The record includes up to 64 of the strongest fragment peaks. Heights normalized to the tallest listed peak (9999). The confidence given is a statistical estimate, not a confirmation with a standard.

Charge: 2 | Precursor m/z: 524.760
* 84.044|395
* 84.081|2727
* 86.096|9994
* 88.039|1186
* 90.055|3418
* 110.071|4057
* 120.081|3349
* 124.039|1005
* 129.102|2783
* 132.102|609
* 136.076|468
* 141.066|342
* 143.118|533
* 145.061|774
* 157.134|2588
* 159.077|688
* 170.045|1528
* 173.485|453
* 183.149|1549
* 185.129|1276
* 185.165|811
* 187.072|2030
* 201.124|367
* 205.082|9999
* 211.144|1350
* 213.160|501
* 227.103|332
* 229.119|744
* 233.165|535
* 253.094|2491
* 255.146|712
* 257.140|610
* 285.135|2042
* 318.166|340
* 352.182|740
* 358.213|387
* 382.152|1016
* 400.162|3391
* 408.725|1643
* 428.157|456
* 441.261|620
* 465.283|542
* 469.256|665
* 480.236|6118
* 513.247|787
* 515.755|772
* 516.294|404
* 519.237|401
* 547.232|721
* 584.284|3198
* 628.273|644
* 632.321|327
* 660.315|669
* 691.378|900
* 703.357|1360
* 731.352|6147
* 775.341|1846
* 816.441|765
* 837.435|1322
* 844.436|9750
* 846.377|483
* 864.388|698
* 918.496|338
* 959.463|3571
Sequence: ALFHDFIDA (confident)
Chemical formula: C50H69N11O14 | Bonds covered: 6 of 8 | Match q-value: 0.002 | Observed mass: 1047.505 Da
Peak annotations: 86.096 [imm L/I], 88.039 [imm D], 90.055 [y1], 110.071 [imm H], 120.081 [imm F], 157.134 [a2], 185.129 [b2], 187.072 [y2-H2O], 201.124 [int. ID-CO], 205.082 [y2], 229.119 [int. ID], 253.094 [int. HD], 257.140 [int. FH-CO], 285.135 [int. FH], 318.166 [y3], 400.162 [int. FHD], 441.261 [a4], 469.256 [b4], 480.236 [b8^2+], 513.247 [int. LFHD], 515.755 [precursor-H2O^2+], 547.232 [int. FHDF], 584.284 [b5], 703.357 [a6], 731.352 [b6], 816.441 [a7], 844.436 [b7], 846.377 [y7-H2O], 864.388 [y7], 959.463 [b8]

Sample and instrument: Source organism: Homo sapiens. Take into account that no protease digestion was applied to these peptides. Mass spectrometer: Orbitrap Fusion. Fragmentation method: HCD.